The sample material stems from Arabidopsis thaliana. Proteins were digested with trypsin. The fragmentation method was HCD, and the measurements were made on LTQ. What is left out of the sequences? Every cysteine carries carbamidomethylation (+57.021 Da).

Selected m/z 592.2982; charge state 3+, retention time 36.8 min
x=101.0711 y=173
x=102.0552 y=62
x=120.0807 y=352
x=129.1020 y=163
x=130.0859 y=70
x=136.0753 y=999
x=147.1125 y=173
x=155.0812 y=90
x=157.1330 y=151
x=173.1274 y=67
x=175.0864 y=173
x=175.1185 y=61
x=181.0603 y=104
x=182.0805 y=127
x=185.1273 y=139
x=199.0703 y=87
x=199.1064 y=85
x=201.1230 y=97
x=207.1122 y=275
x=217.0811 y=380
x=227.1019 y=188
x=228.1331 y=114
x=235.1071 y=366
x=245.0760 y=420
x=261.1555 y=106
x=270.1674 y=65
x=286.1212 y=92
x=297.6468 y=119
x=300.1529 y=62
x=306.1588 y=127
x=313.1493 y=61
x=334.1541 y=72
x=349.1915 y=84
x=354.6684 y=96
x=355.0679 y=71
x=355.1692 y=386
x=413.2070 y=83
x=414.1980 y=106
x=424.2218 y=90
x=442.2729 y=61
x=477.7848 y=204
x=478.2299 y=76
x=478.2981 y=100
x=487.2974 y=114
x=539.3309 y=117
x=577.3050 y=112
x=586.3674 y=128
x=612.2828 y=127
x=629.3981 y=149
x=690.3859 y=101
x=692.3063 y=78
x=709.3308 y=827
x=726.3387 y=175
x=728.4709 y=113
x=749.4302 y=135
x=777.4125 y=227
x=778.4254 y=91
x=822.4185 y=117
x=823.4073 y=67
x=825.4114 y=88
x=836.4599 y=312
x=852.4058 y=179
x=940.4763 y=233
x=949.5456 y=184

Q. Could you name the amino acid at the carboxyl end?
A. Residue: lysine (K).

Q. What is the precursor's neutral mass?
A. Result 1773.873 Da; calc: (m/z − 1.00728) × 3.

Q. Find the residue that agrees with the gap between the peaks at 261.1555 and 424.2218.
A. A difference of 163.0663 is observed; it matches tyrosine (Y), residue mass 163.0633.

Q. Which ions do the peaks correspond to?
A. 101.0711 -> immonium Q | 129.1020 -> y_1-H2O | 130.0859 -> y_1-NH3 | 136.0753 -> immonium Y | 147.1125 -> y_1 | 157.1330 -> a_2 | 185.1273 -> b_2 | 261.1555 -> y_2 | 286.1212 -> PGM internal | 300.1529 -> b_3 | 313.1493 -> NPT internal | 355.1692 -> y_6^2+ | 414.1980 -> b_4 | 424.2218 -> y_3 | 612.2828 -> y_5 | 692.3063 -> y_6-NH3 | 709.3308 -> y_6 | 726.3387 -> b_7 | 822.4185 -> y_7 | 825.4114 -> b_8

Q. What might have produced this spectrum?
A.
1. IADNPTNVQLPGMYNK: 99%

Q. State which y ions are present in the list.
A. y1, y2, y3, y5, y6 and y7.

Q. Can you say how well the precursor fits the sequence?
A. The expected m/z is 592.2979, making the error +0.5 ppm.

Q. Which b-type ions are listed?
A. b2, b3, b4, b7 and b8.

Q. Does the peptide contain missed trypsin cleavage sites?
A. Missed cleavages: none.